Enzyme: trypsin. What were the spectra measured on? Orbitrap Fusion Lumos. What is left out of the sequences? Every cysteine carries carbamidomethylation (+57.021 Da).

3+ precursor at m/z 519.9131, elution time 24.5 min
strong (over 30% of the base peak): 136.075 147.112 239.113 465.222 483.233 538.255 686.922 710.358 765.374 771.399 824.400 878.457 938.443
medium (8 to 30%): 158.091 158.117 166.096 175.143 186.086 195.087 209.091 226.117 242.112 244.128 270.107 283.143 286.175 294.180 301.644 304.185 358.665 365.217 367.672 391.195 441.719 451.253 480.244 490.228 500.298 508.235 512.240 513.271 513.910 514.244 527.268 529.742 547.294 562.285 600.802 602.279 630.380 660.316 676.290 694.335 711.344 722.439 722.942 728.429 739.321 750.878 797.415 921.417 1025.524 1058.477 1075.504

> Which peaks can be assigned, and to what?
391.20: y3+ +PQF, 547.29: y4+ +R, 710.36: y5+ +Y, 824.40: y6+ +N, 938.44: y7+ +N, 1075.50: y8+ +H, 538.26: y8++, 660.32: y10++ +PF, 239.11: b2+ +HT, 483.23: b4+ +PF, 367.67: b6++ +HN, 921.42: y7-NH3+, 1058.48: y8-NH3+, 529.74: y8-NH3++, 465.22: b4-H2O+, 602.28: b5-H2O+, 301.64: b5-H2O++, 358.67: b6-H2O++, 513.91: prec-H2O+++, 514.24: prec-NH3+++, 226.12: int. PQ, 136.08: imm. Y

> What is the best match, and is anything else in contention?
HTPFHNNYRPQF (very strong)

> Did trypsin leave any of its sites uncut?
No site was missed.

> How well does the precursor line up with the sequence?
The expected m/z is 519.9164, making the error -6.3 ppm.